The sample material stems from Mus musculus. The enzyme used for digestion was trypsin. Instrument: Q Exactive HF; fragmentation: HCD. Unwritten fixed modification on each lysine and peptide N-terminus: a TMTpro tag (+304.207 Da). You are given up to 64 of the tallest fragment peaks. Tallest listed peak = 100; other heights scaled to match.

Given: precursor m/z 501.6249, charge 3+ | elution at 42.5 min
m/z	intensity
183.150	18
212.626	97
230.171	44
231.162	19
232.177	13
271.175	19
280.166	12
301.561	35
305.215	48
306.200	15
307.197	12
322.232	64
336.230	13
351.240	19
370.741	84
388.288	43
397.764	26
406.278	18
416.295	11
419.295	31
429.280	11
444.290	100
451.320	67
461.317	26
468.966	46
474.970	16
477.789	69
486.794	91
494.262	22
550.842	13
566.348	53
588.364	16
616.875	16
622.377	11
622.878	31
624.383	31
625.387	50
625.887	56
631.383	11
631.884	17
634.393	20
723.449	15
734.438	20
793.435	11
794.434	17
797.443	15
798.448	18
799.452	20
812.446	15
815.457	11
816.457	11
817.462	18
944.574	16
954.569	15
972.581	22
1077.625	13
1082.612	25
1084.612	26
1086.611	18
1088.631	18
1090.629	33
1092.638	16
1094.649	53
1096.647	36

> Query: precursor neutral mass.
1501.853 Da, found by subtracting 1.00728 from the m/z and multiplying the difference by 3.

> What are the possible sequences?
{"RPLS(+79.97)VDK": "98%"}

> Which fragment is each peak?
451.320  y(1) +K
566.348  y(2) +D
461.317  b(1) +R
231.162  b(1)^2
336.230  b(3)^2 +PL
734.438  y(4)-H3PO4
944.574  y(6)-H3PO4
271.175  b(2)-NH3^2
370.741  b(4)-H3PO4^2
954.569  b(6)-H3PO4
477.789  b(6)-H3PO4^2
468.966  precursor-H3PO4^3
305.215  cleaved tag

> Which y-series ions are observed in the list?
y1 and y2.